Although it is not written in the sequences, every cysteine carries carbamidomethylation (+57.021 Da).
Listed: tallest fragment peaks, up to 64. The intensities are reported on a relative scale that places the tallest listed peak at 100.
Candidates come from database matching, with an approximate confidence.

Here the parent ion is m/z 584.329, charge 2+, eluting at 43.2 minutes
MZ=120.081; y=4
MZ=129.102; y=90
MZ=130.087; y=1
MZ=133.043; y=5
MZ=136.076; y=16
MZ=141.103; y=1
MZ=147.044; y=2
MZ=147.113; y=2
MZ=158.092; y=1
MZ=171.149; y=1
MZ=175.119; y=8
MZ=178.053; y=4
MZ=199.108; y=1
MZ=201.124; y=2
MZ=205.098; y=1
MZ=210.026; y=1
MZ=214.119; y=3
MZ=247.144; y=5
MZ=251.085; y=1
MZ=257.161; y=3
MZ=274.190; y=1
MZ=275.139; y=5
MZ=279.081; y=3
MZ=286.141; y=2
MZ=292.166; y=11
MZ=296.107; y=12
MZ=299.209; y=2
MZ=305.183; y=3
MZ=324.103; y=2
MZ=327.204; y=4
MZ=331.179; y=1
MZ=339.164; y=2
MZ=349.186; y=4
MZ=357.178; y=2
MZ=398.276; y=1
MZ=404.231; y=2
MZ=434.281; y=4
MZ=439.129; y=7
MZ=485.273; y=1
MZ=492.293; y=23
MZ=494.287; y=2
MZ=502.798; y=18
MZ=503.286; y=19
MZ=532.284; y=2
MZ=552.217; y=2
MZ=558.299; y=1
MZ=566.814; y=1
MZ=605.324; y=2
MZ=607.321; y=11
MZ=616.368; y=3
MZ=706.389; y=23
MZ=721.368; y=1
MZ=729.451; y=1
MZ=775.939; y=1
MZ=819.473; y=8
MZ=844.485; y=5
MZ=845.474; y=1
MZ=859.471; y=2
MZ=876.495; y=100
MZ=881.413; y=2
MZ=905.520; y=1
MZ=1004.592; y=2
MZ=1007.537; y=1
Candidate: YKGIVDAFVR (prob. 99%)
Modifications: none
Elemental formula: C55H86N14O14
Explained intensity: 56%
Cleavages seen: 8 of 9
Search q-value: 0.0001
Precursor neutral mass: 1166.643 Da
Residues whose order the peaks leave open: A7-F8
Ion assignments:
120.081,immonium F
136.076,immonium Y
158.092,y(1)-17
175.119,y(1)
247.144,internal-FV
257.161,y(2)-17
274.190,y(2)
275.139,b(2)-17
286.141,internal-VDA
292.166,b(2)
299.209,internal-KGI
331.179,b(3)-18
349.186,b(3)
398.276,internal-KGIV
404.231,y(3)-17
492.293,y(4)
494.287,y(9)-17^2
502.798,y(9)^2
607.321,y(5)
706.389,y(6)
819.473,y(7)
859.471,y(8)-17
876.495,y(8)
1004.592,y(9)
Likely interfering peptide: CYDLIPTSAK, 2+, precursor 584.29. Ions: y(1) 147.113, y(3) 305.183, b(2) 324.103, b(3) 439.129, y(5) 503.286, b(4) 552.217, y(6) 616.368, y(7) 729.451, y(8) 844.485, y(9) 1007.537

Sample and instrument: Enzyme: trypsin. Spectra were acquired by HCD fragmentation; the instrument was Q Exactive.